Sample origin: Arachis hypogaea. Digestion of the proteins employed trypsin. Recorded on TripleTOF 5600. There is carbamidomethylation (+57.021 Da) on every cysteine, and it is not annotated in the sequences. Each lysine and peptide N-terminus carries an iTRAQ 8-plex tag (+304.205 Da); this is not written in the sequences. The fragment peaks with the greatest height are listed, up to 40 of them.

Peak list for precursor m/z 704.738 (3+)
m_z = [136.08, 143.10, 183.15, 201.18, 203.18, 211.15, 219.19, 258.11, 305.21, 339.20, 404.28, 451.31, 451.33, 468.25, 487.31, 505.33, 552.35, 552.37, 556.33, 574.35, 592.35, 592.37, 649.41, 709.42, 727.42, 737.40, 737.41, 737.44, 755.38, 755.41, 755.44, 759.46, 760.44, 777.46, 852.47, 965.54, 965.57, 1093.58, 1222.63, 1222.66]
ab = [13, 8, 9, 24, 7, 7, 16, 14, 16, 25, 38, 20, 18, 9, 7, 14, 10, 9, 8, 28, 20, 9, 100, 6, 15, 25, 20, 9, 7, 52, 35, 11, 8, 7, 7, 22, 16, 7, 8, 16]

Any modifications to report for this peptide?
No, none.

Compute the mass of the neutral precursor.
Result 2111.192 Da; calc: (m/z − 1.00728) × 3.

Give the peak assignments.
m/z 451.33: y1
m/z 552.37: y2
m/z 649.41: y3
m/z 777.46: y4
m/z 404.28: b1
m/z 505.33: b2
m/z 592.35: b3
m/z 755.41: b4
m/z 852.47: b5
m/z 965.57: b6
m/z 1222.66: b8
m/z 759.46: y4-H2O
m/z 760.44: y4-NH3
m/z 487.31: b2-H2O
m/z 574.35: b3-H2O
m/z 737.41: b4-H2O
m/z 727.42: a4
m/z 136.08: Y immonium

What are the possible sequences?
VTSYPLQELQPTK (prob. 99%)

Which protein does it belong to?
ERBB-3 BINDING PROTEIN 1 (Ahy_B04g071034, A0A444ZJQ9), residues 329 to 341; number of other genes with the same peptide: 1.